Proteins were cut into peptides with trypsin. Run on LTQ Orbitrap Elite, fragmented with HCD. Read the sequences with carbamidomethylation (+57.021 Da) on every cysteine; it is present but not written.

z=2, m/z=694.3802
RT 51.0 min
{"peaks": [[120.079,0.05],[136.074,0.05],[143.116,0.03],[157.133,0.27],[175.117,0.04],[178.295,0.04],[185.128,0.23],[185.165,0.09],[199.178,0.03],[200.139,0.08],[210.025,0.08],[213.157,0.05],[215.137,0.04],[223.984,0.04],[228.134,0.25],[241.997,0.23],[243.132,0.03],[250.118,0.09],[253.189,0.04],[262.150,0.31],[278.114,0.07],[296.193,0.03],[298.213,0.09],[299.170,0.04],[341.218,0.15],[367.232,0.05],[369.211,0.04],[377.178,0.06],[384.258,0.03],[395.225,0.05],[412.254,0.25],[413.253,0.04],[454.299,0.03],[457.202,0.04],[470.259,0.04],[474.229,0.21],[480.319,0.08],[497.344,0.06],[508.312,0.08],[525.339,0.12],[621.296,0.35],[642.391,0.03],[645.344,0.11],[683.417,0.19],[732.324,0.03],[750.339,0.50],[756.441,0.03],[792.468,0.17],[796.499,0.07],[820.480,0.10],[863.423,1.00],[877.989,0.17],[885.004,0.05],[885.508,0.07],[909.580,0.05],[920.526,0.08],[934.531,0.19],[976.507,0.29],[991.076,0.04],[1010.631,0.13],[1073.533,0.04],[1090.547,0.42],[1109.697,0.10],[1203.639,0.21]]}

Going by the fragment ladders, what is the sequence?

Precursor: m/z 694.3802; charge: 2+; neutral mass: 1386.746 Da.

y series | from C-terminus | start H2O + H+ (19.018):
y1 175.117: +156.099 = R
y2 262.150: +87.033 = S
y3 377.178: +115.028 = D
y4 474.229: +97.051 = P
y5 621.296: +147.067 = F
y6 750.339: +129.043 = E
y7 863.423: +113.084 = L/I
y8 976.507: +113.084 = L/I
y9 1090.547: +114.040 = N
y10 1203.639: +113.092 = L/I
What is left from the last y ion to MH+: 184.11 = a gap consistent with A + L/I

b series, read from the N-terminus, starting from a proton (1.007):
b2 185.128: +184.121 = a gap consistent with A + L/I
b3 298.213: +113.085 = L/I
b4 412.254: +114.041 = N
b5 525.339: +113.085 = L/I

What the steps support is [gap 184.121]LNLLEFPDSR; they leave the rest open. L is written for L/I.

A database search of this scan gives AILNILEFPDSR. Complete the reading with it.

AI accounts for the 184.121 gap (calc. 184.121).
Calculated mass 1386.751 Da; observed 1386.746 Da.

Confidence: 0.99
Assigned peaks:
* 863.423 = y7
* 750.339 = y6
* 1090.547 = y9
* 621.296 = y5
* 262.150 = y2
* 976.507 = y8
* 157.133 = a2
* 412.254 = b4
* 228.134 = LN internal
* 185.128 = b2
* 474.229 = y4
* 1203.639 = y10
* 341.218 = ILN internal
* 525.339 = b5
* 298.213 = b3
* 200.139 = LN-CO internal
* 508.312 = b5-NH3
* 497.344 = a5
* 377.178 = y3
* 120.079 = imm. F
* 395.225 = b4-NH3
* 175.117 = y1
* 457.202 = y4-NH3
* 470.259 = NILE internal
* 1073.533 = y9-NH3
* 215.137 = LE-CO internal
* 454.299 = ILNI internal
* 732.324 = y6-H2O
* 384.258 = a4
* 243.132 = LE internal